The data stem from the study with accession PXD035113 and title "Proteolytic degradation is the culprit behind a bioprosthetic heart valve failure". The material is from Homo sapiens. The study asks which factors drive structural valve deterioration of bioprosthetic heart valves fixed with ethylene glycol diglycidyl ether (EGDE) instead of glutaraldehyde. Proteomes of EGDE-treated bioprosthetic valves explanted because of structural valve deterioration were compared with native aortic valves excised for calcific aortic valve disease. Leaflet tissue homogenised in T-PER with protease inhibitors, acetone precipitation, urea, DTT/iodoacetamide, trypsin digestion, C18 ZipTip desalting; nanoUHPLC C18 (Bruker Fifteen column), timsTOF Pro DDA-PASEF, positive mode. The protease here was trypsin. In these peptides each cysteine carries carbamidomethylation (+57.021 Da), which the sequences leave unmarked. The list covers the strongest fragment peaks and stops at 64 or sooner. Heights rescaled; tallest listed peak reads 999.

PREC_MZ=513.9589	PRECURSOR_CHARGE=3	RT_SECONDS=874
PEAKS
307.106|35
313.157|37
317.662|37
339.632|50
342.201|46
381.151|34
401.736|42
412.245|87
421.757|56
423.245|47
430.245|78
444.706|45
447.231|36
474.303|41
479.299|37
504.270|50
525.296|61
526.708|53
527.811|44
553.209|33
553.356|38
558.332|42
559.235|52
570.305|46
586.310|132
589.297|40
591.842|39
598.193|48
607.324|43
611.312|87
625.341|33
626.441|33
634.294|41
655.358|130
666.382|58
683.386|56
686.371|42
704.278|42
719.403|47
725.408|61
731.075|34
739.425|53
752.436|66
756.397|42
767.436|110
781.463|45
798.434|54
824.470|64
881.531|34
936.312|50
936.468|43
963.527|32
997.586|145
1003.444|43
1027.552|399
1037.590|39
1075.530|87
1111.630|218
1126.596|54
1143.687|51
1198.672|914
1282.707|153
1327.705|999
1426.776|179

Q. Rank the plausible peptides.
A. LVESGGGVVRPGGSLR [0.99]

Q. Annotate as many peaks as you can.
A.
b3: 342.20
y8-H2O²⁺: 412.25
y11²⁺: 527.81
y14-H2O²⁺: 655.36
b15²⁺: 683.39
y7-NH3: 725.41
b9: 798.43
y8-NH3: 824.47
y10: 997.59
y11-NH3: 1037.59
y12: 1111.63
y13: 1198.67
y14: 1327.71
y15: 1426.78

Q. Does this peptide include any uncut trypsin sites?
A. The peptide contains none.